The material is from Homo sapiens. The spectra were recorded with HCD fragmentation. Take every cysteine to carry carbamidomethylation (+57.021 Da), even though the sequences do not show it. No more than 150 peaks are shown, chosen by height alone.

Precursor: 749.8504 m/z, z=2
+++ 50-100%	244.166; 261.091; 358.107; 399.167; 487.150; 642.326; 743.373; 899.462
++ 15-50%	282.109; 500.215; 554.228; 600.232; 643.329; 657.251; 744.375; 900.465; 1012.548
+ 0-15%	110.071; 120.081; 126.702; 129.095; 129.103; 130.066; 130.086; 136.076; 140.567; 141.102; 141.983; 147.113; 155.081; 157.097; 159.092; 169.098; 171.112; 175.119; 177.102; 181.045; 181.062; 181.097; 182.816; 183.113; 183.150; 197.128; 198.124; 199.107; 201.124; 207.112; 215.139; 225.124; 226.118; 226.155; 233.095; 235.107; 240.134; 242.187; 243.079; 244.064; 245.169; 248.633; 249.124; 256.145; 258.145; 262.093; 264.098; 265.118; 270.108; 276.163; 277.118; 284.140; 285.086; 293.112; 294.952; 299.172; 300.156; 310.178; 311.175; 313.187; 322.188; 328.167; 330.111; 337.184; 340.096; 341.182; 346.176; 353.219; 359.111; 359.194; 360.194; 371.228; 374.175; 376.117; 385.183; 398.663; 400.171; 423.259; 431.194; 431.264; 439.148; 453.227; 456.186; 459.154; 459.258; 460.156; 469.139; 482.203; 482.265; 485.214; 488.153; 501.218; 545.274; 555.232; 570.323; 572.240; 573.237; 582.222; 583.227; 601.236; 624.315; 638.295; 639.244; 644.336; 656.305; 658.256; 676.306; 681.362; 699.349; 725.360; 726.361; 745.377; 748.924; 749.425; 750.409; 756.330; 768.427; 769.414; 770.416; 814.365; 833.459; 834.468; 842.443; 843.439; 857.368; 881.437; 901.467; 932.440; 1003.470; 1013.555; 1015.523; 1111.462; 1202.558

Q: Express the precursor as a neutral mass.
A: Using (m/z − 1.00728) × 2, the mass is 1497.686 Da.

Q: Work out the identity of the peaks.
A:
ion	m/z
y1	147.113
y2	244.166
y3	359.194
y4	545.274
y5	642.326
y6	743.373
y7	842.443
y8	899.462
y9	1012.548
b3	358.107
b4	487.150
b5	600.232
b6	657.251
b7	756.330
b8	857.368
y1-H2O	129.103
y1-NH3	130.086
y2-H2O	226.155
y3-H2O	341.182
y5-H2O	624.315
y6-H2O	725.360
b3-H2O	340.096
b4-H2O	469.139
b5-H2O	582.222
b6-H2O	639.244
a3	330.111
a4	459.154
a5	572.240
internal-GV	157.097
internal-IG	171.112
internal-TP-H2O	181.097
internal-VT-H2O	183.113
internal-TP	199.107
internal-VT	201.124
internal-ME-CO	233.095
internal-GVT-H2O	240.134
internal-ME-H2O	243.079
internal-PW-CO	256.145
internal-GVT	258.145
internal-ME	261.091
internal-PW	284.140
internal-EIG	300.156
internal-IGVT	371.228
internal-MEI	374.175
internal-DME	376.117
internal-PWD	399.167
internal-MEIG	431.194
internal-TPWD	500.215
immonium W	159.092
y2 isotope	245.169
internal-ME isotope	262.093
b3 isotope	359.111
y3 isotope	360.194
internal-PWD isotope	400.171
a4 isotope	460.156
b4 isotope	488.153
internal-TPWD isotope	501.218
b5-H2O isotope	583.227
b5 isotope	601.236
y5 isotope	643.329
y5 2nd isotope	644.336
b6 isotope	658.256
y6-H2O isotope	726.361
y6 isotope	744.375
y6 2nd isotope	745.377
y7 isotope	843.439
y8 isotope	900.465
y8 2nd isotope	901.467
y9 isotope	1013.555

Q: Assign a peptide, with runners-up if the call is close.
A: (pyro)-QDMEIGVTPWDPK (secure)

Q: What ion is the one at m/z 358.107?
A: m/z 358.107 corresponds to b3, i.e. the first 3 residues (QDM), charge 1+.

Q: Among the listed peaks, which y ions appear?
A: y1, y2, y3, y4, y5, y6, y7, y8 and y9.

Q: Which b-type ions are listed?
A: b3, b4, b5, b6, b7 and b8.

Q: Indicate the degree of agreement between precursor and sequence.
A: By calculation the m/z is 749.8478, which means an error of +3.5 ppm.